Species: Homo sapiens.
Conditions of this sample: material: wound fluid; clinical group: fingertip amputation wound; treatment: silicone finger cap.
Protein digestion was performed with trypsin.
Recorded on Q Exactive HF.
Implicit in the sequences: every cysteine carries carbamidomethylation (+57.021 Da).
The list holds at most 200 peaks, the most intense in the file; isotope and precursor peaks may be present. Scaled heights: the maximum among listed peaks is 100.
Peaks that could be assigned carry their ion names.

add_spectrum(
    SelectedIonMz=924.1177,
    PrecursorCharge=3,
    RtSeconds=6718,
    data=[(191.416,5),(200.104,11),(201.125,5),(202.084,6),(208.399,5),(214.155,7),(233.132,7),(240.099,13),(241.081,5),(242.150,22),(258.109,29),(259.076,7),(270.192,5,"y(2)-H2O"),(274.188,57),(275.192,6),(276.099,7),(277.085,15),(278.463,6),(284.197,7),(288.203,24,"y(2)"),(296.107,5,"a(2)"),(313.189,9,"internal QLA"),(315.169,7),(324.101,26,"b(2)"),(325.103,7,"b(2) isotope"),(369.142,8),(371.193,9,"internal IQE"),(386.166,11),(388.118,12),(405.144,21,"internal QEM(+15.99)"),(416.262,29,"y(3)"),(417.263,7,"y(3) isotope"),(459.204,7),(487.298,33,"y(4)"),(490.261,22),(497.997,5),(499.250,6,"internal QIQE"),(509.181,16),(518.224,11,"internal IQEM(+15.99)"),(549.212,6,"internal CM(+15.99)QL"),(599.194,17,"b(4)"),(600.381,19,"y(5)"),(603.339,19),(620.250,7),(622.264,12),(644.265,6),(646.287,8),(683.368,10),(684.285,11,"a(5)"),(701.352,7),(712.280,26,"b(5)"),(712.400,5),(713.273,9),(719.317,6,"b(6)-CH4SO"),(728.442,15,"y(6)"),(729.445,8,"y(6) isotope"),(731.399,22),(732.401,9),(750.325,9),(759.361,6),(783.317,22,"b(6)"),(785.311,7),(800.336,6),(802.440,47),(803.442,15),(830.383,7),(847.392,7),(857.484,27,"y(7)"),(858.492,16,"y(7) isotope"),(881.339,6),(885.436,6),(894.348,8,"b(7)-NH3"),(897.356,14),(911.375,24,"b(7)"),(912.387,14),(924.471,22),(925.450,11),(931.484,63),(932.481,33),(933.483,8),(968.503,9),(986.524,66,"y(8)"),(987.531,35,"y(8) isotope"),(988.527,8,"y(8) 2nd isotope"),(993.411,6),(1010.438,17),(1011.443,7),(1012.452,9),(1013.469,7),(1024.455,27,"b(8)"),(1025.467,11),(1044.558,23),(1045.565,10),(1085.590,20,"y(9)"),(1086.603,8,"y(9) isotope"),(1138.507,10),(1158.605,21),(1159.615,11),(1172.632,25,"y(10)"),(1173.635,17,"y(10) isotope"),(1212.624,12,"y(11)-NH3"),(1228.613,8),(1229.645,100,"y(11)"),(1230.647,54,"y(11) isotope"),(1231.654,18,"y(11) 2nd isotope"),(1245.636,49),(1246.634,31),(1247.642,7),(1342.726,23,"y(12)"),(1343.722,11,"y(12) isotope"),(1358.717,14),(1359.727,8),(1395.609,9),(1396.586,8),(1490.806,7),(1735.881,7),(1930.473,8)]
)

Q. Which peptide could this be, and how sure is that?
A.
1. YCM(+15.99)QLAQIQEM(+15.99)IGSVEEQLAQLR, 90%

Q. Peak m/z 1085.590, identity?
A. The ion observed at m/z 1085.590 is y(9). It represents the last 9 residues (VEEQLAQLR), charge 1+.

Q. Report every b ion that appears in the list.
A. b2, b4, b5, b6, b7 and b8.

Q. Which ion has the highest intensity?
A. The signal at m/z 1229.645 is annotated y(11): the last 11 residues (GSVEEQLAQLR), charge 1+.